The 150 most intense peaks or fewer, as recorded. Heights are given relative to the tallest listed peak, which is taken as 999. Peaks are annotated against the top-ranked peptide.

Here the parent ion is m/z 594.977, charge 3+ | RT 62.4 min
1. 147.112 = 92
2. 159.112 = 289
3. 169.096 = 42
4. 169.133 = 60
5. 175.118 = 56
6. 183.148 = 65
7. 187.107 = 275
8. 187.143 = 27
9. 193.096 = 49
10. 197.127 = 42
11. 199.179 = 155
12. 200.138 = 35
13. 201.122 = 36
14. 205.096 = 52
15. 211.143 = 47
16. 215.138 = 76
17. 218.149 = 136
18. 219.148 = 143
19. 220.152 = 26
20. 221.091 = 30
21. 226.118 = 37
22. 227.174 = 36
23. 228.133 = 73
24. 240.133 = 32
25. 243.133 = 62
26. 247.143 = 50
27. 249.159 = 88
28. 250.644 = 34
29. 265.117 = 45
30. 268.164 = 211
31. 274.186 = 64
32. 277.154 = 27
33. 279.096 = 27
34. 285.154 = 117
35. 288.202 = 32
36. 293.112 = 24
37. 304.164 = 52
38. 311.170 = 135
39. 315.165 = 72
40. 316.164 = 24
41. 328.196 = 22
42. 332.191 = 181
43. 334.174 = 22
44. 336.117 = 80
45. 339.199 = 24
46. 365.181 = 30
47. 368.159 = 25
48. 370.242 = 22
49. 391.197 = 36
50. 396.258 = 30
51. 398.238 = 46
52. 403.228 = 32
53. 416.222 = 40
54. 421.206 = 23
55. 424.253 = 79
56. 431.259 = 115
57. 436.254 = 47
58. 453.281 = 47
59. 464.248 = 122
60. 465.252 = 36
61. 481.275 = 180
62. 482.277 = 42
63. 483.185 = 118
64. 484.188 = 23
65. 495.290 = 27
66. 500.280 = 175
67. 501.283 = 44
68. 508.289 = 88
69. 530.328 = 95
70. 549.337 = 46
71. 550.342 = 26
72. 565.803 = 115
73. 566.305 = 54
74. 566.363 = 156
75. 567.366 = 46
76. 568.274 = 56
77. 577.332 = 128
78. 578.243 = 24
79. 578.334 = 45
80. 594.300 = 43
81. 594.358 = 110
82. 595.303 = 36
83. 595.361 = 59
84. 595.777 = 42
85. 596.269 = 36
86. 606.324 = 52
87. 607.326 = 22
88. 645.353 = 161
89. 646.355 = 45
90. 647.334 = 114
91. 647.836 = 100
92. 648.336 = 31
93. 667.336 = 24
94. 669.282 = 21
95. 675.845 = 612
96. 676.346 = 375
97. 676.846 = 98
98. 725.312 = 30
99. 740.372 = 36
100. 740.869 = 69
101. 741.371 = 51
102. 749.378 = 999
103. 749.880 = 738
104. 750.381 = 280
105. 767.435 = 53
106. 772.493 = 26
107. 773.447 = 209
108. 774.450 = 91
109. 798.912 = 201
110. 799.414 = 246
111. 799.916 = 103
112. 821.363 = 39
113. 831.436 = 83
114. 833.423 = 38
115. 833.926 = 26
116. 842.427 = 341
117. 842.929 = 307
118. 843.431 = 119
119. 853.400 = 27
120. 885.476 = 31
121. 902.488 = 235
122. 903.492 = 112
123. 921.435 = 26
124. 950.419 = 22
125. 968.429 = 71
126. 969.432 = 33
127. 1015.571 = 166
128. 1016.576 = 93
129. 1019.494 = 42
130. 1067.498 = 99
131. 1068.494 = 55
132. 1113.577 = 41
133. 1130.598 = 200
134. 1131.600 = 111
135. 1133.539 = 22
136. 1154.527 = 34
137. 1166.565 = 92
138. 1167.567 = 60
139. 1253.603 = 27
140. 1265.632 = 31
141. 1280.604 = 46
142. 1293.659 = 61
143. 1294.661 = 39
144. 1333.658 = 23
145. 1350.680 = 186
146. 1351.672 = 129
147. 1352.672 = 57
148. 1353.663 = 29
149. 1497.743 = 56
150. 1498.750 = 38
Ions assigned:
- y(1)+ +K, 147.112
- y(2)+ +A, 218.149
- y(3)+ +N, 332.191
- y(4)+ +V, 431.259
- y(5)+ +V, 530.328
- y(6)+ +D, 645.353
- y(7)+ +K, 773.447
- y(8)+ +E, 902.488
- y(9)+ +L, 1015.571
- y(9)++, 508.289
- y(10)+ +D, 1130.598
- y(10)++, 565.803
- y(11)+ +Y, 1293.659
- y(11)++, 647.334
- y(12)+ +G, 1350.680
- y(12)++, 675.845
- y(13)+ +F, 1497.743
- y(13)++, 749.378
- y(14)++ +V, 798.912
- y(15)++ +S, 842.427
- b(2)+ +VS, 187.107
- b(11)+, 1253.603
- y(2)-H2O+, 200.138
- y(2)-NH3+, 201.122
- y(3)-NH3+, 315.165
- y(10)-NH3+, 1113.577
- y(12)-NH3+, 1333.658
- y(12)-NH3++, 667.336
- y(13)-H2O++, 740.372
- y(13)-NH3++, 740.869
- y(15)-H2O++, 833.423
- b(2)-H2O+, 169.096
- b(3)-H2O+, 268.164
- a(2)+, 159.112
- internal GY-CO, 193.096
- internal FG, 205.096
- internal LE-CO, 215.138
- internal VF-CO, 219.148
- internal GY, 221.091
- internal LE, 243.133
- internal VF, 247.143
- internal YD, 279.096
- internal VNA, 285.154
- internal VFG, 304.164
- internal SVF-H2O, 316.164
- internal SVF, 334.174
- internal GYD, 336.117
- internal FGY, 368.159
- internal SVFG, 391.197
- internal FGYD, 483.185
- internal VF-CO 13C, 220.152
- internal FGYD 13C, 484.188
- y(10)++ 13C, 566.305
- y(6)+ 13C, 646.355
- y(11)++ 13C, 647.836
- y(11)++ 13C2, 648.336
- y(12)++ 13C, 676.346
- y(12)++ 13C2, 676.846
- y(13)-NH3++ 13C, 741.371
- y(13)++ 13C, 749.880
- y(13)++ 13C2, 750.381
- y(7)+ 13C, 774.450
- y(14)++ 13C, 799.414
- y(14)++ 13C2, 799.916
- y(15)-H2O++ 13C, 833.926
- y(15)++ 13C, 842.929
- y(15)++ 13C2, 843.431
- y(8)+ 13C, 903.492
- y(9)+ 13C, 1016.576
- y(10)+ 13C, 1131.600
- y(11)+ 13C, 1294.661
- y(13)+ 13C, 1498.750
Likeliest peptide: VSVFGYDLEKDVVNAK
Assignment confidence: near certain
Calculated mass: 1781.9200 Da
Cleavages seen: 15 of 15
Observed mass: 1781.909 Da
Residues the ladder does not order: none

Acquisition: Peptides were produced with trypsin as the protease. Instrument and fragmentation method: Orbitrap Fusion Lumos, HCD.